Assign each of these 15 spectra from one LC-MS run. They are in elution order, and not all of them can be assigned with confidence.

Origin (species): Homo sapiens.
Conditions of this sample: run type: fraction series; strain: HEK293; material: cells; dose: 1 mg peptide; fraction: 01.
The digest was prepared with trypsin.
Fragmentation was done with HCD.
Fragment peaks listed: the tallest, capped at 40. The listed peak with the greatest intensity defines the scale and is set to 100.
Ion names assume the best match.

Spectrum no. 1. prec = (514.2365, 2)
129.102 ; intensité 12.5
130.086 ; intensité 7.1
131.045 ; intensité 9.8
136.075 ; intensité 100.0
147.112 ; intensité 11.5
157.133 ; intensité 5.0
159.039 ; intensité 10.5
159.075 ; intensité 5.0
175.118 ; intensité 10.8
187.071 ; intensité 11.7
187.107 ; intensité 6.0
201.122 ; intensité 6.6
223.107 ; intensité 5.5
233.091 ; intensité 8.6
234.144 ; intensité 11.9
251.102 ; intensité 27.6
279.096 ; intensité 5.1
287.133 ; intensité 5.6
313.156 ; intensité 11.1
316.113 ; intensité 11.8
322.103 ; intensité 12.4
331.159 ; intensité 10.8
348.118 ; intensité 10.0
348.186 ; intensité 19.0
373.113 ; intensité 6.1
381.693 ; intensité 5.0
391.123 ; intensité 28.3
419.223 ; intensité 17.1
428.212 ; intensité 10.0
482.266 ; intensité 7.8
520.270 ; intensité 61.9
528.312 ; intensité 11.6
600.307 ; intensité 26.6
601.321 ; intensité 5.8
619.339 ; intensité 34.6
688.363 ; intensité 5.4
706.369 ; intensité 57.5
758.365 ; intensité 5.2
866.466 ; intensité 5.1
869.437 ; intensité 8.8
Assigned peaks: 136.075 imm Y | 520.270 y5 | 706.369 y7 | 619.339 y6 | 391.123 b3-H2O | 251.102 int(YS) | 348.186 y3 | 419.223 y4 | 129.102 y1-H2O | 322.103 b2 | 234.144 y2 | 147.112 y1 | 331.159 y3-NH3 | 159.039 b1 | 131.045 a1 | 869.437 y8 | 233.091 int(YS-H2O) | 130.086 y1-NH3 | 201.122 int(VT) | 187.107 int(SV) | 287.133 int(TAN) | 223.107 int(YS-CO) | 688.363 y7-H2O
Leading candidate: [Carbamyl]-DYSVTANSK
ID confidence: 99%
Close rivals: none found
Theoretical neutral mass: 1026.4618 Da | Precursor error: -3.3 ppm | Measured neutral mass: 1026.458 Da

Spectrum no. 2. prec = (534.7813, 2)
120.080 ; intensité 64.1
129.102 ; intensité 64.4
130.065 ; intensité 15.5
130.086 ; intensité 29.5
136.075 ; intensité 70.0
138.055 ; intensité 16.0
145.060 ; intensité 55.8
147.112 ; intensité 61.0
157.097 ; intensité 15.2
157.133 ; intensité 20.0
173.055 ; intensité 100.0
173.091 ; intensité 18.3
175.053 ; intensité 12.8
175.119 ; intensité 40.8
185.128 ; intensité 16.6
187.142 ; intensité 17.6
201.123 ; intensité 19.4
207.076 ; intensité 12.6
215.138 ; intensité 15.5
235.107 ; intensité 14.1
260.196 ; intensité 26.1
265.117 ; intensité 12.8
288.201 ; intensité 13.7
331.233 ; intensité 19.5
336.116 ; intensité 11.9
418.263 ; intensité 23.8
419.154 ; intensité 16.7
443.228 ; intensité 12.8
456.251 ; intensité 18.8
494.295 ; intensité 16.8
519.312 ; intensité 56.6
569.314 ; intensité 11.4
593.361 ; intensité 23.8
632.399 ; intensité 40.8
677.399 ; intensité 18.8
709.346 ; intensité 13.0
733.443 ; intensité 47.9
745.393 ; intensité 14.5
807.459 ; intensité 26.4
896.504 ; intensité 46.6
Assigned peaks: 173.055 b1 | 136.075 imm Y | 129.102 y1-H2O | 147.112 y1 | 519.312 y5 | 145.060 a1 | 733.443 y7 | 896.504 y8 | 632.399 y6 | 130.086 y1-NH3 | 260.196 y2 | 418.263 y4 | 157.133 int(AL-CO) | 331.233 y3 | 201.123 y4-NH3 2+ | 187.142 int(TL-CO) | 419.154 b3-H2O | 185.128 int(AL) | 215.138 int(TL) | 265.117 int(YT) | 336.116 b2
Leading candidate: [Carbamyl]-EYTLTSALK
ID confidence: 99%
Close rivals: none found
Theoretical neutral mass: 1067.5499 Da | Precursor error: -1.7 ppm | Measured neutral mass: 1067.548 Da

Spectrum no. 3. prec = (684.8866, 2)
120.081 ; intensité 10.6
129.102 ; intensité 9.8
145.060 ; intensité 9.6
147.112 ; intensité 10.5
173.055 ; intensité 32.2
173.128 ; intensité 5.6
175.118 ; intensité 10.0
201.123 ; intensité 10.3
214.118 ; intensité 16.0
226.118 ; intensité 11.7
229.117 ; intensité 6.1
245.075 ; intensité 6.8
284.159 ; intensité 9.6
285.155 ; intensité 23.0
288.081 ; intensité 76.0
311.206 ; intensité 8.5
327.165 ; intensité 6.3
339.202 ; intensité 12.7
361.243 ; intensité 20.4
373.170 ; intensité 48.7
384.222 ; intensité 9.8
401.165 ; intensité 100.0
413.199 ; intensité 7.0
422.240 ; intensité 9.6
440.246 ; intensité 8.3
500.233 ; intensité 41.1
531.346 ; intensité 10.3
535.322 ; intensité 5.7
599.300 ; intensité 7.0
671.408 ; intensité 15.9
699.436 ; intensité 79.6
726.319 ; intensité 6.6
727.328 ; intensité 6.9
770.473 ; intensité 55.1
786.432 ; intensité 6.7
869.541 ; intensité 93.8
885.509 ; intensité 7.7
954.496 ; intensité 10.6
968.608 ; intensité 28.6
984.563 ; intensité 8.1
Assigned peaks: 401.165 b3 | 869.541 y9 | 699.436 y7 | 288.081 b2 | 770.473 y8 | 373.170 a3 | 500.233 b4 | 173.055 b1 | 968.608 y10 | 361.243 y3 | 339.202 int(VAPA) | 226.118 int(PAG) | 147.112 y1 | 531.346 y5 | 201.123 int(DL-CO) | 129.102 y1-H2O | 145.060 a1 | 440.246 int(PAGIT) | 599.300 b5 | 229.117 int(DL)
Leading candidate: [Carbamyl]-EDLVVAPAGITLK
ID confidence: 99%
Close rivals: none found
Theoretical neutral mass: 1367.7660 Da | Precursor error: -5.4 ppm | Measured neutral mass: 1367.759 Da

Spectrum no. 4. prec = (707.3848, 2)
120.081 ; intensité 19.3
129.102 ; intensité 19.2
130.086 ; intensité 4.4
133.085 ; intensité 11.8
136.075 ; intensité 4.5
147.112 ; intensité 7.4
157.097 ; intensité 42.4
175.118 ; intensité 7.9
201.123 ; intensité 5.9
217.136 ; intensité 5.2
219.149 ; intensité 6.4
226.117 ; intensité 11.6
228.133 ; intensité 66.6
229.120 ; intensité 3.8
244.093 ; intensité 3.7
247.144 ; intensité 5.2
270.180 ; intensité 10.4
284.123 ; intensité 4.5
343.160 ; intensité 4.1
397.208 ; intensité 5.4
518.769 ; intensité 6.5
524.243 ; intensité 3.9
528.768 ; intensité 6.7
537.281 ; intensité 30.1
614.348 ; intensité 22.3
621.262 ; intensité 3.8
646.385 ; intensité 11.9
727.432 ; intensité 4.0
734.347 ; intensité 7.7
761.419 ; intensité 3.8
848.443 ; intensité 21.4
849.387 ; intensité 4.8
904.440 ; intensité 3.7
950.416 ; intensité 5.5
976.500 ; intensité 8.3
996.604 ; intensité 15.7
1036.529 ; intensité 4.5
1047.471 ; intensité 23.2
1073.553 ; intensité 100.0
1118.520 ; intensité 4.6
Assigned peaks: 1073.553 y10 | 228.133 b2 | 157.097 b1 | 537.281 y10 2+ | 848.443 y8 | 129.102 a1 | 646.385 y6 | 226.117 int(PQ) | 976.500 y9 | 175.118 y1 | 528.768 y10-NH3 2+ | 201.123 int(SL) | 761.419 y7
Leading candidate: [Carbamyl]-LALPQSDASLLSR
ID confidence: 99%
Close rivals: none found
Theoretical neutral mass: 1412.7623 Da | Precursor error: -5.2 ppm | Measured neutral mass: 1412.755 Da

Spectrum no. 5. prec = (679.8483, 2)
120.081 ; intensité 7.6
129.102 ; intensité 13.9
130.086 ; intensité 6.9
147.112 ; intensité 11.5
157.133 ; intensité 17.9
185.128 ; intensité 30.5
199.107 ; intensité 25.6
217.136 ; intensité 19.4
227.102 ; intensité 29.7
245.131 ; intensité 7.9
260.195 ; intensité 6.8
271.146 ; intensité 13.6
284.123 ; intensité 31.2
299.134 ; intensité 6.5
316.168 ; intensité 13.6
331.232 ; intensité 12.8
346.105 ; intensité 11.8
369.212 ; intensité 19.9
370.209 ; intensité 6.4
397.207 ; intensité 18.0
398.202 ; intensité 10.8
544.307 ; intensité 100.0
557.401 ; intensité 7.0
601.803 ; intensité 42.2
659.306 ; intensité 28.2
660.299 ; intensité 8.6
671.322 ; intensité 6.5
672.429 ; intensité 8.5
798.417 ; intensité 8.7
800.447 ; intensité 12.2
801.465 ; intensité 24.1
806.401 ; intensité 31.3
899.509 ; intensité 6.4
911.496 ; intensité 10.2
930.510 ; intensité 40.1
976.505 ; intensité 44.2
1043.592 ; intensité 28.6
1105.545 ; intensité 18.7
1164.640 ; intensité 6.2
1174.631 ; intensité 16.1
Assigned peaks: 544.307 y5 | 976.505 y9 | 601.803 y11 2+ | 806.401 y7 | 284.123 int(PEG) | 1105.545 y10 | 397.207 int(PEGL) | 129.102 a1 | 147.112 y1 | 398.202 int(PSNV) | 120.081 imm F | 130.086 y1-NH3 | 299.134 int(PSN)
Leading candidate: [Carbamyl]-IPEGLFDPSNVK
ID confidence: 99%
Close rivals: none found
Theoretical neutral mass: 1357.6878 Da | Precursor error: -4.2 ppm | Measured neutral mass: 1357.682 Da

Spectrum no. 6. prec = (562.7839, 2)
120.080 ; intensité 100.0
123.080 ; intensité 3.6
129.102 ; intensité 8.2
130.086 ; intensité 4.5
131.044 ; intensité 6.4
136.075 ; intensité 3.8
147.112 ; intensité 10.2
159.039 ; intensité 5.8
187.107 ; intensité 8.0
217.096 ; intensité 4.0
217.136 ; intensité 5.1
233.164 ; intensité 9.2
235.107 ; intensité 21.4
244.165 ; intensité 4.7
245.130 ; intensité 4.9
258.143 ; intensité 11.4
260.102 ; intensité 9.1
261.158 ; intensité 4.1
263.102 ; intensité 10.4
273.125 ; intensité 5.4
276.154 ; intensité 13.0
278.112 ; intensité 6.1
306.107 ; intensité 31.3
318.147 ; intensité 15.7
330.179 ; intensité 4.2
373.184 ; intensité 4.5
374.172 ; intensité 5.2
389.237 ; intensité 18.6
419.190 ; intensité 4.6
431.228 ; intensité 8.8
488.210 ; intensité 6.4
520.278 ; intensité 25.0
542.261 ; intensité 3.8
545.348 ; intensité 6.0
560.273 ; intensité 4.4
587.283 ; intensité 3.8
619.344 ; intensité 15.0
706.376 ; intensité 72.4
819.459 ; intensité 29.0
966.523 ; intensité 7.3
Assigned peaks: 120.080 imm F | 706.376 y6 | 306.107 b2 | 819.459 y7 | 520.278 y4 | 389.237 y3 | 318.147 int(SVM) | 619.344 y5 | 276.154 y2 | 258.143 y2-H2O | 147.112 y1 | 233.164 int(FL-CO) | 431.228 int(LSVM) | 129.102 y1-H2O | 187.107 int(SV) | 966.523 y8 | 488.210 b4-H2O | 131.044 a1 | 278.112 a2 | 159.039 b1 | 374.172 int(MLE) | 217.136 int(ML-CO) | 245.130 int(ML) | 419.190 b3 | 130.086 y1-NH3 | 261.158 int(FL) | 587.283 b5-H2O
Leading candidate: [Carbamyl]-DFLSVMLEK
ID confidence: 99%
Close rivals: none found
Theoretical neutral mass: 1123.5583 Da | Precursor error: -4.5 ppm | Measured neutral mass: 1123.553 Da

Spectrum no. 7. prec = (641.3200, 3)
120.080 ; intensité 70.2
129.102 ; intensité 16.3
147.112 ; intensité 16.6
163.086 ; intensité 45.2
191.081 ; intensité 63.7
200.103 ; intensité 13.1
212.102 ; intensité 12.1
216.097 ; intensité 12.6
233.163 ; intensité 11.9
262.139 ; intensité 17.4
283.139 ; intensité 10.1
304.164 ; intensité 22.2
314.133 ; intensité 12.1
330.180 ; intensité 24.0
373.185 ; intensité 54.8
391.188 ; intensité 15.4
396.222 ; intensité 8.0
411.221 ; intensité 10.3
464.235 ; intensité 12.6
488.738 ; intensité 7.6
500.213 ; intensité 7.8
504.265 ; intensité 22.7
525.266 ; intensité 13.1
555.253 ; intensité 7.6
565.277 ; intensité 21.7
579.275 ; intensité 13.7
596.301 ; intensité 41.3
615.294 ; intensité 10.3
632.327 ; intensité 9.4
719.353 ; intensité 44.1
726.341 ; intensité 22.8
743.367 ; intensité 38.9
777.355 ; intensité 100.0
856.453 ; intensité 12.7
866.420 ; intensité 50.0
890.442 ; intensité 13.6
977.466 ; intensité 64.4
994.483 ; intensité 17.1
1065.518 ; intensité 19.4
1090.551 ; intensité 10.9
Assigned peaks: 120.080 imm F | 866.420 y7 | 719.353 y6 | 596.301 b6 | 743.367 b7 | 726.341 b7-NH3 | 504.265 y4 | 1065.518 y9 | 262.139 y2 | 994.483 y8 | 147.112 y1 | 129.102 y1-H2O | 579.275 b6-NH3 | 525.266 b5 | 200.103 int(AQ) | 856.453 b8 | 216.097 int(SQ) | 212.102 b2 | 615.294 y5-NH3 | 411.221 int(PALE) | 283.139 b3 | 632.327 y5 | 396.222 b4 | 488.738 y8-H2O 2+
Leading candidate: NPALEAFLAQFSQLEDK as its M+1 isotope
ID confidence: 90%
Close rivals: none found
Theoretical neutral mass: 1919.9629 Da | Measured neutral mass: 1920.938 Da (M+1 peak)

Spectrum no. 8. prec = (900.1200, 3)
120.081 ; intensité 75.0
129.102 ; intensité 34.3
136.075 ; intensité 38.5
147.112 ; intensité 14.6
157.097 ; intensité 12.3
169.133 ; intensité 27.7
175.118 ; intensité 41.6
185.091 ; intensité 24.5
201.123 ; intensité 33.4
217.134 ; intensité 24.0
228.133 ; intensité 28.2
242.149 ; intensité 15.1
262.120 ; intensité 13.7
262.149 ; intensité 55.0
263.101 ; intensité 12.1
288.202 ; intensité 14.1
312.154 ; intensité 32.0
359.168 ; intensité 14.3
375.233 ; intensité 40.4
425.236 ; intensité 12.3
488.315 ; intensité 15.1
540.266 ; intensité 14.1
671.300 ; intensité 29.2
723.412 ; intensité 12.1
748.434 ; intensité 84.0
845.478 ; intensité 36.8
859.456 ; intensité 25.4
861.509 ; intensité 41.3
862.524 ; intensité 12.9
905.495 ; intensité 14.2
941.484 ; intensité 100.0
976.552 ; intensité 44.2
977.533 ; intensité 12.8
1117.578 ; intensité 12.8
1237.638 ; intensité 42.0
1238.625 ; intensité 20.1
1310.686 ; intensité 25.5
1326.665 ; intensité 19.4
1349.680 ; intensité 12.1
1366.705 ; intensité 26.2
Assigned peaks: 748.434 y6 | 120.081 imm F | 262.149 y2 | 976.552 y8 | 1237.638 y10 | 175.118 y1 | 861.509 y7 | 375.233 y3 | 136.075 imm Y | 201.123 int(IS) | 312.154 int(PDV) | 671.300 b6 | 228.133 int(NI) | 217.134 a2 | 242.149 int(IQ) | 488.315 y4 | 425.236 int(PDVI) | 263.101 int(FD)
Leading candidate: IMDPDVITGYNIQNFDLPYLISR as its M+1 isotope
ID confidence: 60%
Close rivals: IMDPDVITGYNIQ[Deamidated]NFDLPYLISR 15%; IMDPDVITGYNIQN[Deamidated]FDLPYLISR 10%
Measured neutral mass: 2697.338 Da (M+1 peak)

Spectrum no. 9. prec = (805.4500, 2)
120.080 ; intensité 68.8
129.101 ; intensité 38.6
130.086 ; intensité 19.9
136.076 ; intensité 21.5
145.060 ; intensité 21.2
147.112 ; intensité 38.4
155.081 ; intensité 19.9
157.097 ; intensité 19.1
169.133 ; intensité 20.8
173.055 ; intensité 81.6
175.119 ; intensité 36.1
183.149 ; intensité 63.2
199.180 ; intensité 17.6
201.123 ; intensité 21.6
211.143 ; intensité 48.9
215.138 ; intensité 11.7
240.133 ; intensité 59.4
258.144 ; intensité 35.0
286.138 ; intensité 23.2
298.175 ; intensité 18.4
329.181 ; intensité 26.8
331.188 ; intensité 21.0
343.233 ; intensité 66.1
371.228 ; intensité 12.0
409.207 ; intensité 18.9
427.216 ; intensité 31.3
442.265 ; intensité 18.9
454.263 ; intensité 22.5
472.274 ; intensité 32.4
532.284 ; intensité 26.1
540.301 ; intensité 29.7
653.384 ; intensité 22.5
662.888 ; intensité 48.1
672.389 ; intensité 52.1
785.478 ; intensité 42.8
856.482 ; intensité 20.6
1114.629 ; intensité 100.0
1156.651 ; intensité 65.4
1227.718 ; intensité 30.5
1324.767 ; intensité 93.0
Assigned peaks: 1114.629 y10 | 1324.767 y12 | 173.055 b1 | 343.233 y3 | 183.149 int(IP-CO) | 672.389 y6 | 211.143 int(IP) | 662.888 y12 2+ | 785.478 y7 | 129.101 y1-H2O | 147.112 y1 | 258.144 a2 | 472.274 y4 | 427.216 int(PLSE) | 1227.718 y11 | 540.301 int(PLSEI) | 286.138 b2 | 653.384 int(PLSEIL) | 454.263 y4-H2O | 201.123 int(LS) | 145.060 a1 | 130.086 y1-NH3 | 298.175 int(PLS)
Leading candidate: [Carbamyl]-EIPLSEILSLEPVK
ID confidence: 99%
Close rivals: none found
Theoretical neutral mass: 1608.8974 Da | Precursor error: -7.4 ppm | Measured neutral mass: 1608.885 Da

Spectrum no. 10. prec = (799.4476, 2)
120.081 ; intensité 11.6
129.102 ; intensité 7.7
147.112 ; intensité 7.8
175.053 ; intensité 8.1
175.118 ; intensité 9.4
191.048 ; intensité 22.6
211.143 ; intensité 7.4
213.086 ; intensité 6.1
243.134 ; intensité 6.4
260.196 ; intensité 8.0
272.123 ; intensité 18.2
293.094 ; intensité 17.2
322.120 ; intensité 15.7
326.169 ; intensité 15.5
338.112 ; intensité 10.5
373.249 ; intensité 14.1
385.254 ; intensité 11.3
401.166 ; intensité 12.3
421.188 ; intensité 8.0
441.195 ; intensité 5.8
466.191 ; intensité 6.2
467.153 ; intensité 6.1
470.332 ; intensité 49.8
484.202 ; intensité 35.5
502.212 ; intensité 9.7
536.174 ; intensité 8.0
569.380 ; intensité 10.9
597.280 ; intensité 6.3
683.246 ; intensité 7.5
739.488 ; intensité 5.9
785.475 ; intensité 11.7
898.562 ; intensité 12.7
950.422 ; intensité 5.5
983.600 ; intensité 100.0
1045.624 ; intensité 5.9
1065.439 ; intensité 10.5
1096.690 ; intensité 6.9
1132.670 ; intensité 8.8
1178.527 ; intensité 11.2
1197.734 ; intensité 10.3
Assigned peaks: 983.600 y9 | 484.202 b4-H2O | 272.123 b2 | 401.166 b3 | 120.081 imm F | 385.254 y3 | 569.380 y5 | 1197.734 y11 | 502.212 b4 | 175.118 y1 | 211.143 int(LP) | 1096.690 y10 | 243.134 int(LE) | 597.280 b5-H2O | 739.488 y7
Leading candidate: [Carbamyl]-DLETLPFGIALPIR
ID confidence: 99%
Close rivals: none found
Theoretical neutral mass: 1596.8875 Da | Precursor error: -4.3 ppm | Measured neutral mass: 1596.881 Da

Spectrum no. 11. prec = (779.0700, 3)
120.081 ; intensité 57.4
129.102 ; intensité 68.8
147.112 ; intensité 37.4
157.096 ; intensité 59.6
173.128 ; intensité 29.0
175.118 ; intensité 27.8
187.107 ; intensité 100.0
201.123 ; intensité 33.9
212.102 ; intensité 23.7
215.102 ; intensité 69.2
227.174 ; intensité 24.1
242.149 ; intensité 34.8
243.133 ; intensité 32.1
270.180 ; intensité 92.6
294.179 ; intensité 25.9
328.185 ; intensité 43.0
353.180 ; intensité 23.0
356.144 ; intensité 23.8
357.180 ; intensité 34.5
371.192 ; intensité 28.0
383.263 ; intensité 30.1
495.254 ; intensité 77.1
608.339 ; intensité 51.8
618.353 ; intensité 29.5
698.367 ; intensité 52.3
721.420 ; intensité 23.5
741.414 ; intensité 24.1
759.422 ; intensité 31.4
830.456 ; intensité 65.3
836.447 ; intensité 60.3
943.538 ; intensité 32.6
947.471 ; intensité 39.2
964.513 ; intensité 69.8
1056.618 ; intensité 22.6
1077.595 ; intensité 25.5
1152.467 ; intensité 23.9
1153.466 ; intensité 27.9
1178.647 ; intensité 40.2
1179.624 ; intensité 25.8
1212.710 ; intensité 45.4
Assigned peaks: 187.107 a2 | 495.254 y4 | 964.513 y8 | 215.102 b2 | 129.102 y1-H2O | 836.447 y7 | 120.081 imm F | 698.367 b6 | 608.339 y5 | 328.185 b3 | 1178.647 y10 | 947.471 y8-NH3 | 147.112 y1 | 242.149 int(QL) | 201.123 int(LS) | 243.133 int(IE) | 173.128 int(LS-CO) | 371.192 int(IEQ) | 294.179 y2 | 1077.595 y9 | 227.174 int(IL) | 721.420 y6 | 353.180 int(IEQ-H2O)
Leading candidate: DVIEQLQ[Deamidated]TTQTIQDILSNFK
ID confidence: 50%
Close rivals: DVIEQLQTTQ[Deamidated]TIQDILSNFK 35%; DVIEQLQTTQTIQDILSNFK as its M+1 isotope 10%
Measured neutral mass: 2334.188 Da

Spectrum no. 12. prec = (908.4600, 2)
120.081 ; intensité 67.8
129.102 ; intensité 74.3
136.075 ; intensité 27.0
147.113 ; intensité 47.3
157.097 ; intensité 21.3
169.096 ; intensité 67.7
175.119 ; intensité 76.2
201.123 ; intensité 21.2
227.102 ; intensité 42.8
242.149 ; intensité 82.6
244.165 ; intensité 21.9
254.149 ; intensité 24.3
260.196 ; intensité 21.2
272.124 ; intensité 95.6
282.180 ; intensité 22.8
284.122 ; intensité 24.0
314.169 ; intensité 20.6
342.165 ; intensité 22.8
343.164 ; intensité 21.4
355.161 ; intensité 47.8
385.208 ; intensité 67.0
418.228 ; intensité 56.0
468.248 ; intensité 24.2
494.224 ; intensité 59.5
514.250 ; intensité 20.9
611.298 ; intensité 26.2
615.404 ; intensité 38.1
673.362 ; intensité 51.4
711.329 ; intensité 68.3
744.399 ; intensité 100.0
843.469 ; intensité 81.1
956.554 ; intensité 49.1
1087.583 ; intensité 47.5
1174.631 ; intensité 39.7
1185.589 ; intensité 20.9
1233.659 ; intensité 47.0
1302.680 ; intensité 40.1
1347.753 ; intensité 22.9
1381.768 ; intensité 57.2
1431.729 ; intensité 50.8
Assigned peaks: 744.399 y7 | 272.124 b2 | 843.469 y8 | 175.119 y1 | 711.329 b6-H2O | 385.208 b3 | 673.362 y6 | 1431.729 y13 | 956.554 y9 | 1087.583 y10 | 1302.680 y12 | 1174.631 y11 | 514.250 b4 | 314.169 int(ALE)
Leading candidate: [Carbamyl]-DLIEQSMLVALEQAGR
ID confidence: 99%
Close rivals: none found
Theoretical neutral mass: 1814.9196 Da | Precursor error: -7.8 ppm | Measured neutral mass: 1814.905 Da

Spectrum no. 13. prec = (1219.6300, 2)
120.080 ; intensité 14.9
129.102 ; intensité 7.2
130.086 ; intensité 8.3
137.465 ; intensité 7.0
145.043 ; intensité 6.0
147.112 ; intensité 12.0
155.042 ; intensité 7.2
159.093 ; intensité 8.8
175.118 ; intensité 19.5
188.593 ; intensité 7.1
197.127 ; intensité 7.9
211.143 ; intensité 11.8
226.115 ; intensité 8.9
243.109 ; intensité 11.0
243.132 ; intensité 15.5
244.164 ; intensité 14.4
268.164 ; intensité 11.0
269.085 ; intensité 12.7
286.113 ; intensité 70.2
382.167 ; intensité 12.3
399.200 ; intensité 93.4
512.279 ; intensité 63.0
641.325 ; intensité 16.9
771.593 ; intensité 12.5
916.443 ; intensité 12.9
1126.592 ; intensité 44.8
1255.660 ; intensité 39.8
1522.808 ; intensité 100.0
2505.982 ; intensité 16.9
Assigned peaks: 1522.808 y13 | 399.200 b3 | 286.113 b2 | 512.279 b4 | 1126.592 y9 | 1255.660 y10 | 641.325 b5 | 243.132 int(IE) | 120.080 imm F | 244.164 y2 | 916.443 b7 | 269.085 b2-NH3 | 382.167 b3-NH3 | 147.112 y1 | 243.109 int(NQ) | 268.164 int(PGI) | 159.093 imm W | 130.086 y1-NH3 | 129.102 y1-H2O
Leading candidate: [Carbamyl]-NQLIEQFPGIEPWLNQIMPK
ID confidence: 90%
Close rivals: none found
Theoretical neutral mass: 2437.2464 Da | Precursor error: -0.4 ppm | Measured neutral mass: 2437.245 Da

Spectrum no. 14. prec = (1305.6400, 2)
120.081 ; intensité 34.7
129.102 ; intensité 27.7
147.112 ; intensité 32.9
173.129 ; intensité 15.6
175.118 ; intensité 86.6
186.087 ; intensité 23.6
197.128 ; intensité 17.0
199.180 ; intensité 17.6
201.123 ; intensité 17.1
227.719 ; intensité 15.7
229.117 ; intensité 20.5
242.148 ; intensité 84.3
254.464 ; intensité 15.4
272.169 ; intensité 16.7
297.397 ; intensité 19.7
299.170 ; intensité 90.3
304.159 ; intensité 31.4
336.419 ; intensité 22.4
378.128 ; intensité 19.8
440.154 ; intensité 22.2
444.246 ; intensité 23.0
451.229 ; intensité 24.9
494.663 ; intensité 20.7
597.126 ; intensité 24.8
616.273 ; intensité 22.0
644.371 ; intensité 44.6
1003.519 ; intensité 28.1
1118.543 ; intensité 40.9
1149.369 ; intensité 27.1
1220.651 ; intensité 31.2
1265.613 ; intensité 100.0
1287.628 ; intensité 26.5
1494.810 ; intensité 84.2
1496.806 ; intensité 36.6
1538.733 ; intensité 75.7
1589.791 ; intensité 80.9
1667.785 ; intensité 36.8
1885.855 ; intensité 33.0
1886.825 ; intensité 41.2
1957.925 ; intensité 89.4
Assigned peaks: 1265.613 y10 | 299.170 int(QLG) | 175.118 y1 | 242.148 b2 | 1538.733 y13 | 644.371 y5 | 1118.543 y9 | 1667.785 y14 | 120.081 imm F | 1885.855 y16 | 304.159 y2 | 1003.519 y8 | 378.128 int(FDD)
Leading candidate: LQLGQ[Deamidated]LASMESSVFDDMINLLER
ID confidence: 55%
Close rivals: LQLGQLASMESSVFDDMINLLER as its M+1 isotope 30%
Measured neutral mass: 2609.265 Da

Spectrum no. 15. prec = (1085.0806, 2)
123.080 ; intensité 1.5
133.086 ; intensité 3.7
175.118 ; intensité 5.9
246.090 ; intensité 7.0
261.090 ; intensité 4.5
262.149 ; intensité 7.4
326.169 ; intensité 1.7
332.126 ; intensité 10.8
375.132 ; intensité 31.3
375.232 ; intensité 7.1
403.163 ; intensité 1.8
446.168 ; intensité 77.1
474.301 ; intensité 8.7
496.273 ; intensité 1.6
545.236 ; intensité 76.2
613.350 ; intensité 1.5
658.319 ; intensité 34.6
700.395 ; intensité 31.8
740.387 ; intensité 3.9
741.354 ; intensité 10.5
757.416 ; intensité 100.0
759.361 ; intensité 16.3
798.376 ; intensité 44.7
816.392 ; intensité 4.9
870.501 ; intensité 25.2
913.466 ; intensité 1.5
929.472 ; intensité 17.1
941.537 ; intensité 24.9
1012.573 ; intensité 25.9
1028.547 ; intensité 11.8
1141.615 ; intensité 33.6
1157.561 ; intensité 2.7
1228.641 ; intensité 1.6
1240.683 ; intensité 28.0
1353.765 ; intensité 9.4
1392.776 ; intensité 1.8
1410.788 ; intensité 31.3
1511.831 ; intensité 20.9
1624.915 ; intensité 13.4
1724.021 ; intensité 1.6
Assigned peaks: 757.416 y7 | 446.168 b4 | 545.236 b5 | 798.376 b8-H2O | 658.319 b6 | 1141.615 y11 | 700.395 y6 | 375.132 b3 | 1410.788 y14 | 1240.683 y12 | 1012.573 y10 | 870.501 y8 | 941.537 y9 | 1511.831 y15 | 929.472 b9 | 759.361 b7 | 1624.915 y16 | 1028.547 b10 | 332.126 int(MEA) | 741.354 b7-H2O | 1353.765 y13 | 474.301 y4 | 262.149 y2 | 375.232 y3 | 246.090 b2 | 175.118 y1 | 816.392 b8 | 261.090 int(ME) | 740.387 y7-NH3 | 1392.776 y14-H2O | 326.169 int(PEV)
Leading candidate: [Carbamyl]-AMEAVLTGLVEAALGPEVLSR
ID confidence: 99%
Close rivals: none found
Theoretical neutral mass: 2168.1511 Da | Precursor error: -2.1 ppm | Measured neutral mass: 2168.147 Da